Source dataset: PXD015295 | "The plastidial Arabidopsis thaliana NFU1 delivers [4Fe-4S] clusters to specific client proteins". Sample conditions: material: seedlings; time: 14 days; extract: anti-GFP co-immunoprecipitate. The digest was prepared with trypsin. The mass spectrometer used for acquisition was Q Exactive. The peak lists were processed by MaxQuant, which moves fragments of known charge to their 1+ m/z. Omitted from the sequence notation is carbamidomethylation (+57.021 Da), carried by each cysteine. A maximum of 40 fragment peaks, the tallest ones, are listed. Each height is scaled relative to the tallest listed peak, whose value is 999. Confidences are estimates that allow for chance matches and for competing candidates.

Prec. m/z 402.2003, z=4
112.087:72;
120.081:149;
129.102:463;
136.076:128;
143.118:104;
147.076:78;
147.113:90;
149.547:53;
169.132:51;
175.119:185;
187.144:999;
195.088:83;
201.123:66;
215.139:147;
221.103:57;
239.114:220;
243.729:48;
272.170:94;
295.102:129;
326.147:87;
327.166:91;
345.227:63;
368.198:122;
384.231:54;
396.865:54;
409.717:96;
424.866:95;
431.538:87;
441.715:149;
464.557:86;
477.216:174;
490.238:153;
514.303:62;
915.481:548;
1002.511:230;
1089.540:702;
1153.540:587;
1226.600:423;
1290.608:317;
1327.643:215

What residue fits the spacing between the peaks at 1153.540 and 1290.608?
Peak-to-peak difference 137.068; matches histidine (H), residue mass 137.059.

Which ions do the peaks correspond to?
y(1) +R at 175.119, y(2) +P at 272.170, y(6) 2+ at 368.198, y(7) 2+ +M[+15.9949] at 441.715, y(8) 2+ +P at 490.238, y(8) 3+ at 327.166, y(10) +SS at 1153.540, y(11) +H at 1290.608, y(12) 3+ +T at 464.557, b(2) +TL at 215.139, y(7)-CH4SO 2+ at 409.717, y(8)-CH4SO at 915.481, y(9)-CH4SO at 1002.511, y(10)-CH4SO at 1089.540, y(11)-CH4SO at 1226.600, y(12)-CH4SO at 1327.643, a(2) at 187.144, int TH-H2O at 221.103, int TH at 239.114, int THS at 326.147, imm. R-NH3 at 112.087, imm. Y at 136.076

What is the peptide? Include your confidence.
* TLTHSSPM[+15.9949]SYGRPR, 0.99

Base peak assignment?
That's a(2) at m/z 187.144, in other words the first 2 residues (TL), charge 1+, minus CO.

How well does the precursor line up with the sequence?
Error -0.5 ppm vs. calculated m/z 402.2005.

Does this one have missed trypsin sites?
No.

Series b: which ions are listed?
b2.